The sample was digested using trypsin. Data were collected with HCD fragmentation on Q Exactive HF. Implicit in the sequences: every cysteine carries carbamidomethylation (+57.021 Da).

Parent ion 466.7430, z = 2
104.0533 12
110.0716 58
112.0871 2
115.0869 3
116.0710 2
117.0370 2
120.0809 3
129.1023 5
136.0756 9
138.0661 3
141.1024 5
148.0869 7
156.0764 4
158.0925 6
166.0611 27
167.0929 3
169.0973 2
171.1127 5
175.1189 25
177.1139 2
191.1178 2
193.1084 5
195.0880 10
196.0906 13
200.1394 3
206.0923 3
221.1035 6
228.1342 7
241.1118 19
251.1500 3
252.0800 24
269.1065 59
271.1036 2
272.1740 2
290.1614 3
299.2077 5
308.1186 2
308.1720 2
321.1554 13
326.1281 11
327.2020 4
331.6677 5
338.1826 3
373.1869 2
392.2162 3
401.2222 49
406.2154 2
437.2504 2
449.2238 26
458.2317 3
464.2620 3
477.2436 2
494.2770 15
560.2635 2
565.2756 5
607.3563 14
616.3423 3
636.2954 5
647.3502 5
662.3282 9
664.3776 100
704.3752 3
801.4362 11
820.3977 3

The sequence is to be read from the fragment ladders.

The precursor, m/z 466.7430 with charge state 2+, has neutral mass 931.471 Da.

Here is the y series, read from the C-terminus and starting from water plus a proton (19.018):
y1 175.1189: +156.1011 = R
y2 338.1826: +163.0637 = Y
y3 437.2504: +99.0678 = V
y4 494.2770: +57.0266 = G
y5 607.3563: +113.0793 = L/I
y6 664.3776: +57.0213 = G
y7 801.4362: +137.0586 = H
Remainder from the last y ion to MH+: 131.04 = M

b series read N-terminus first; origin at a proton (1.007):
b2 269.1065: +268.0992 = possibly H + M
b3 326.1281: +57.0216 = G

The peptide matched here is MHGLGVYR; its mass is calculated as 931.470 Da. The ladders do not distinguish L from I.

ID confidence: 0.99
Identified fragments: 104.05 immonium M, 110.07 immonium H, 112.09 immonium R-NH3, 136.08 immonium Y, 158.09 y(1)-NH3, 167.09 internal HG-CO, 171.11 internal GL, 175.12 y(1), 195.09 internal HG, 228.13 internal GLG, 241.11 a(2), 269.11 b(2), 308.12 b(3)-H2O, 308.17 internal HGL, 321.16 y(2)-NH3, 326.13 b(3), 327.20 internal GLGV, 338.18 y(2), 401.22 y(7)++, 437.25 y(3), 458.23 precursor-NH3++, 477.24 y(4)-NH3, 494.28 y(4), 607.36 y(5), 647.35 y(6)-NH3, 664.38 y(6), 801.44 y(7)